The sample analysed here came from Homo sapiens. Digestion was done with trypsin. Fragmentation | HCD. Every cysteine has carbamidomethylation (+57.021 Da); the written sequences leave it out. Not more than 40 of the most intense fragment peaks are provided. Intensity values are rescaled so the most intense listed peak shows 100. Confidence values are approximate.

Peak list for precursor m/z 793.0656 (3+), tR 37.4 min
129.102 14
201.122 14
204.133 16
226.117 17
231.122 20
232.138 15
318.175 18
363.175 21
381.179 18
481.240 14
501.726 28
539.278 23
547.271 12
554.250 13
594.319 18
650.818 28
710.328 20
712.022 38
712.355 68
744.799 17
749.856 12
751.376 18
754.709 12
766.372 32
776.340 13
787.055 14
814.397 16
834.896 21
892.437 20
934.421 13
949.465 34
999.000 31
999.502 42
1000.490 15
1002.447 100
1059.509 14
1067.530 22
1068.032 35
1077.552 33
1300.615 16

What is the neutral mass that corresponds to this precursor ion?
Mass (neutral) 2376.175 Da, computed as (m/z − 1.00728) × 3.

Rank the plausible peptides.
DKHVDRPPPEEPTIGDIYNGK - almost certain

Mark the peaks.
712.355 y19 3+ isotope, 999.502 y18 2+ isotope, 712.022 y19 3+, 1068.032 y19 2+ isotope, 949.465 y17 2+, 1077.552 y10, 766.372 y7, 999.000 y18 2+, 650.818 b11 2+, 539.278 y10 2+, 1067.530 y19 2+, 363.175 b3-H2O, 892.437 b16 2+, 751.376 b6, 318.175 y3, 594.319 y5, 226.117 b2-H2O, 204.133 y2, 1300.615 b11, 481.240 y4, 787.055 parent-H2O 3+, 129.102 y1-H2O, 749.856 b13 2+